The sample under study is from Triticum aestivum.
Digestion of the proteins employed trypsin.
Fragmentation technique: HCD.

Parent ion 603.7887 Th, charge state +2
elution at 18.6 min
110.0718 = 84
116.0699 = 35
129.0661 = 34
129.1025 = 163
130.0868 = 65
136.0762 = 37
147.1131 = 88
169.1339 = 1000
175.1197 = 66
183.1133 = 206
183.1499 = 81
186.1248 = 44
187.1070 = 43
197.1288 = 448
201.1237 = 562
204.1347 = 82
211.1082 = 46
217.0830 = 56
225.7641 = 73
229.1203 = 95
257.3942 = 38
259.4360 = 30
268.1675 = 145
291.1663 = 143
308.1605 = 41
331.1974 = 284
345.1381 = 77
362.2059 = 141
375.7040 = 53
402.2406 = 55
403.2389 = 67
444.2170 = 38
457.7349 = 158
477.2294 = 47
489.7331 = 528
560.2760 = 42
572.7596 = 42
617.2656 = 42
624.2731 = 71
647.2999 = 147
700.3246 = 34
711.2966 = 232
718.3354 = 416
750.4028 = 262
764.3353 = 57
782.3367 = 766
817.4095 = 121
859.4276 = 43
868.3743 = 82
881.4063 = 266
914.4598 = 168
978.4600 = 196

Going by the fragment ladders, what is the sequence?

The precursor at m/z 603.7887, charge 2+, has a neutral mass of 1205.563 Da.

y ions, from the C-terminus, starting at water plus a proton (19.018):
y1 147.1131: +128.0953 = K
y2 204.1347: +57.0216 = G
y3 291.1663: +87.0316 = S
y4 362.2059: +71.0396 = A
y5 477.2294: +115.0235 = D
y6 624.2731: +147.0437 = M(+15.99)
y7 711.2966: +87.0235 = S
y8 782.3367: +71.0401 = A
y9 881.4063: +99.0696 = V
y10 978.4600: +97.0537 = P
How far from the last y ion to MH+? 228.11 = possibly D + L/I, or E + V, or M + P

Result: [228.11 Da]PVASM(ox)DASGK, incomplete where a mass is shown.

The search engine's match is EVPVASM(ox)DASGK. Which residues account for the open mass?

The gap of 228.11 is EV, calculated 228.111.
Its calculated mass is 1205.560 Da, and the precursor gives 1205.563.

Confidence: very high
Fragment ions: 129.1025 is y1-18; 130.0868 is y1-17; 147.1131 is y1; 169.1339 is VP-28 internal; 186.1248 is y2-18; 187.1070 is y2-17; 197.1288 is VP internal; 201.1237 is a2; 204.1347 is y2; 211.1082 is b2-18; 229.1203 is b2; 268.1675 is PVA internal; 291.1663 is y3; 308.1605 is b3-18; 362.2059 is y4; 457.7349 is y10-64(2+); 477.2294 is y5; 489.7331 is y10(2+); 617.2656 is PVASM(ox)D internal; 624.2731 is y6; 647.2999 is y7-64; 711.2966 is y7; 718.3354 is y8-64; 764.3353 is y8-18; 782.3367 is y8; 817.4095 is y9-64; 881.4063 is y9; 914.4598 is y10-64; 978.4600 is y10